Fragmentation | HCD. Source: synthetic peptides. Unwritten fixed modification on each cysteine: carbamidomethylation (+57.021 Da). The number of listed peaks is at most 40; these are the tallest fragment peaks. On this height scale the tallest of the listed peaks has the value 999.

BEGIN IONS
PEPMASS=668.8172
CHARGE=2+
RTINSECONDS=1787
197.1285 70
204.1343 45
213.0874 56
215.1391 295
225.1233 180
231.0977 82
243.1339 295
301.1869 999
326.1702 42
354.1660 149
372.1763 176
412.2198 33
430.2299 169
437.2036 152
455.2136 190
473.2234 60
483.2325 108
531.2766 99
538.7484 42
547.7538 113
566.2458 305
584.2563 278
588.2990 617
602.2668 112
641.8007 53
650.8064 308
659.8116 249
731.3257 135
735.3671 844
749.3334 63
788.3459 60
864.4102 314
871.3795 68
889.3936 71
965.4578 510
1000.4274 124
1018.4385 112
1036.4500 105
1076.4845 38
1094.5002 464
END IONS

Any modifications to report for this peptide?
No, none to report.

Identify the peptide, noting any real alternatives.
  ELETEFGTEPGK (confident, 99%)

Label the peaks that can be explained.
- y2, 204.1343
- y3, 301.1869
- y4, 430.2299
- y5, 531.2766
- y6, 588.2990
- y7, 735.3671
- y8, 864.4102
- y9, 965.4578
- y9(2+), 483.2325
- y10, 1094.5002
- y10(2+), 547.7538
- b2, 243.1339
- b3, 372.1763
- b4, 473.2234
- b5, 602.2668
- b6, 749.3334
- b9, 1036.4500
- y4-H2O, 412.2198
- y10-H2O, 1076.4845
- y10-H2O(2+), 538.7484
- b2-H2O, 225.1233
- b3-H2O, 354.1660
- b4-H2O, 455.2136
- b5-H2O, 584.2563
- b6-H2O, 731.3257
- b7-H2O, 788.3459
- b8-H2O, 889.3936
- b9-H2O, 1018.4385
- a2, 215.1391
- prec-H2O(2+), 659.8116
- int. ET-H2O, 213.0874
- int. ET, 231.0977

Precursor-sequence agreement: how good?
The mass error is +0.3 ppm, as the calculated m/z is 668.8170.